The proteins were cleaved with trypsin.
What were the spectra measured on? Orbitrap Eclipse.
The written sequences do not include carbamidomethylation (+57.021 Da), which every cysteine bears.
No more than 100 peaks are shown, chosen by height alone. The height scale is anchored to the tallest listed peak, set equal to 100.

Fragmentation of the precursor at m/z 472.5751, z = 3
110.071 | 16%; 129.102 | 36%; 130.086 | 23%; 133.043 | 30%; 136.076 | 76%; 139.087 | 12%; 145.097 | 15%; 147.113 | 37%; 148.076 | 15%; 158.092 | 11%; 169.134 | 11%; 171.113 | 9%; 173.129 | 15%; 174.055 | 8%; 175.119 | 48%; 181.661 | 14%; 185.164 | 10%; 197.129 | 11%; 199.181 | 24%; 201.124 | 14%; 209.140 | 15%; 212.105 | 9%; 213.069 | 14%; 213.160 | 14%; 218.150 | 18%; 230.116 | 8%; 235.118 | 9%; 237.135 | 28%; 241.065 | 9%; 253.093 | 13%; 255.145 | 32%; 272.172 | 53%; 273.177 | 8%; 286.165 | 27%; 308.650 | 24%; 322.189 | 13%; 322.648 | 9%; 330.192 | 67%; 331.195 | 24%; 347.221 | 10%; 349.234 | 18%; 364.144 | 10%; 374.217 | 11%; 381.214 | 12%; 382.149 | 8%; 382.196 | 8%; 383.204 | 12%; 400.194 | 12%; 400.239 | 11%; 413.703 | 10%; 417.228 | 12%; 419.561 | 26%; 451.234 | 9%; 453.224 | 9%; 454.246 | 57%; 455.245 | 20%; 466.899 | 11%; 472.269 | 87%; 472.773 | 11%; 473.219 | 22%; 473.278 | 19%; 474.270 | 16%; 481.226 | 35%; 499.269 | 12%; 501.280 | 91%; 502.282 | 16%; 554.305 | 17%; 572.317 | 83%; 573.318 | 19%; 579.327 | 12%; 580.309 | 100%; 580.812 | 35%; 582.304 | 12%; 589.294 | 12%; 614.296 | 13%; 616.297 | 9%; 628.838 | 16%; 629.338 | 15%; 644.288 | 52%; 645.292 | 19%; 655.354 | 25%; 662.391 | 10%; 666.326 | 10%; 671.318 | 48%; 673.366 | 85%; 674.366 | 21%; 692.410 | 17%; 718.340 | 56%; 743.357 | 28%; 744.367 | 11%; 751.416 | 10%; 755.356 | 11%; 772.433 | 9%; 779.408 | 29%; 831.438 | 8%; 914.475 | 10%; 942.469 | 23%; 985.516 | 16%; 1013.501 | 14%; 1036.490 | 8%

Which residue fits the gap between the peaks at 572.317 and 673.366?
A gap of 101.049 fits threonine (T), residue mass 101.048.

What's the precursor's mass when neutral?
Mass (neutral) 1414.703 Da, computed as (m/z − 1.00728) × 3.

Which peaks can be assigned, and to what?
y1 at 175.119, y2 at 272.172, y4 at 501.280, y5 at 572.317, y6 at 673.366, y7 at 772.433, b4 at 481.226, b5 at 644.288, b5^2 at 322.648, b6 at 743.357, y1-NH3 at 158.092, y2-NH3 at 255.145, y3-NH3 at 383.204, y5-H2O at 554.305, y6-H2O at 655.354, b3-H2O at 364.144, b4-CH4SO at 417.228, b7-H2O^2 at 413.703, a5 at 616.297, precursor-NH3^3 at 466.899, int(HVYV) at 499.269, Imm-H at 110.071, Imm-Y at 136.076, y2 13C at 273.177, y4 13C at 502.282, y5 13C at 573.318, b5 13C at 645.292, y6 13C at 674.366, b6 13C at 744.367

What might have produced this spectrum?
M(ox)PHVYVTATQPR
Conf.: confident
Also possible: n/a